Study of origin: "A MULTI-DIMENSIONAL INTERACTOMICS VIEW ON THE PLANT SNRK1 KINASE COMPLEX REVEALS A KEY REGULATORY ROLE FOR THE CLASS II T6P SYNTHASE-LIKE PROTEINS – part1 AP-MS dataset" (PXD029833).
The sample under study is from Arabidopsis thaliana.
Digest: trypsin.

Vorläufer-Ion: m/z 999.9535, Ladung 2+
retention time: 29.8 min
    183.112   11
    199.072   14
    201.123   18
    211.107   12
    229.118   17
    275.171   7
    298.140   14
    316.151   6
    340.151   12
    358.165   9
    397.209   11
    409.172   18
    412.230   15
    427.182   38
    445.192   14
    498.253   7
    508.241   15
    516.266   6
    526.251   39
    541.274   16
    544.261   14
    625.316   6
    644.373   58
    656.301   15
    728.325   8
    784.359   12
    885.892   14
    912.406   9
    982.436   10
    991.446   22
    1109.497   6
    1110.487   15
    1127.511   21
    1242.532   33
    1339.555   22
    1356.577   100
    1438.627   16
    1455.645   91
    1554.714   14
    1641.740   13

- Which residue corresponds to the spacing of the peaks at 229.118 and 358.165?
  It works out to 129.047, which fits glutamate (E) (residue mass 129.043).

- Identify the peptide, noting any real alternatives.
  EVESVVNDQSQQDEHQK (0.99)

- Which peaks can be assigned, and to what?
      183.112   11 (?)
    199.072   14 (?)
    201.123   18 (a(2))
    211.107   12 (b(2)-H2O)
    229.118   17 (b(2))
    275.171   7 (y(2))
    298.140   14 (int(VES-H2O))
    316.151   6 (int(VES))
    340.151   12 (b(3)-H2O)
    358.165   9 (b(3))
    397.209   11 (?)
    409.172   18 (?)
    412.230   15 (y(3))
    427.182   38 (b(4)-H2O)
    445.192   14 (b(4))
    498.253   7 (?)
    508.241   15 (?)
    516.266   6 (a(5))
    526.251   39 (b(5)-H2O)
    541.274   16 (y(4))
    544.261   14 (b(5))
    625.316   6 (b(6)-H2O)
    644.373   58 (?)
    656.301   15 (y(5))
    728.325   8 (y(12)++)
    784.359   12 (y(6))
    885.892   14 (y(15)++)
    912.406   9 (?)
    982.436   10 (?)
    991.446   22 (p-NH3++)
    1109.497   6 (y(9)-H2O)
    1110.487   15 (y(9)-NH3)
    1127.511   21 (y(9))
    1242.532   33 (y(10))
    1339.555   22 (y(11)-NH3)
    1356.577   100 (y(11))
    1438.627   16 (y(12)-NH3)
    1455.645   91 (y(12))
    1554.714   14 (y(13))
    1641.740   13 (y(14))